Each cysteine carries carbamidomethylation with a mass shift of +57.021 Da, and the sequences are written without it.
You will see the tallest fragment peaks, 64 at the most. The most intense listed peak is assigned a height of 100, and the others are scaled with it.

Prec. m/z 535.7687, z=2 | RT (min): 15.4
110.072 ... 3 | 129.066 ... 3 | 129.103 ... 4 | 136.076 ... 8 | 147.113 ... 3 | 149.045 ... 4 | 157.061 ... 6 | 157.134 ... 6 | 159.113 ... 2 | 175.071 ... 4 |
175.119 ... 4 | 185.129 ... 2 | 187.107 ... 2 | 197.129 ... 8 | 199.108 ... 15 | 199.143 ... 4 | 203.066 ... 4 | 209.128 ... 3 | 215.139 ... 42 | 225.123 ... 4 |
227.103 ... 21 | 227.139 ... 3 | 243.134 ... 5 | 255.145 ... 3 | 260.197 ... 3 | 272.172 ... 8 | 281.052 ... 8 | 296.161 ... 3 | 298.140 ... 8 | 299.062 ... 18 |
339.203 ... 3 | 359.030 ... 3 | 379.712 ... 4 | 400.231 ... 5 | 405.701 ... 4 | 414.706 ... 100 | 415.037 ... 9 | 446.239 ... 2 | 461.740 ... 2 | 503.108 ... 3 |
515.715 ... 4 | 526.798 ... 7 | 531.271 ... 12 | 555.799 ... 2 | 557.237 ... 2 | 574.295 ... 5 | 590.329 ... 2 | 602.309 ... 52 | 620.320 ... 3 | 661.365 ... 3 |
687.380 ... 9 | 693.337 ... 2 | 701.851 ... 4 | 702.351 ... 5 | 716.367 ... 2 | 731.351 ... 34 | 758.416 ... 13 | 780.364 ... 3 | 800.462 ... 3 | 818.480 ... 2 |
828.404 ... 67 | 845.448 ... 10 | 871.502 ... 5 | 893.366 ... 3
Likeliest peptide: EIPEAMQPR
Chance of being right: 99%
Runners-up: none found
Formula: C45H75N13O15S
Precursor mass error: +0.2 ppm
Share of listed intensity explained: 65%
Organism: Vibrio cholerae
Measured neutral mass: 1069.523 Da
Residues the ladder does not order: E1-I2
Peak annotations: y7(2+) at 414.706; y7 at 828.404; y5 at 602.309; a2 at 215.139; y6 at 731.351; int PE at 227.103; int PE-28 at 199.108; y4 at 531.271; y2 at 272.172; int PEA at 298.140; b2 at 243.134; y3 at 400.231; b2-18 at 225.123; y7-18(2+) at 405.701; y1 at 175.119; y2-17 at 255.145; int PEAMQ at 557.237

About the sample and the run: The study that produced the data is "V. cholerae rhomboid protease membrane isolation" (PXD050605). Taxon: Vibrio cholerae O1 biovar El Tor str. N16961. Membrane fractions of Vibrio cholerae wild type, a glpG deletion mutant and an rssP insertion mutant were compared by label-free proteomics. The aim was to find proteins that need the rhomboid proteases GlpG or RssP for membrane localization. Experimental condition: strain: N16961; material: membrane fraction; fraction: gel band 10. The digesting enzyme was trypsin. Acquired on Orbitrap Fusion Lumos.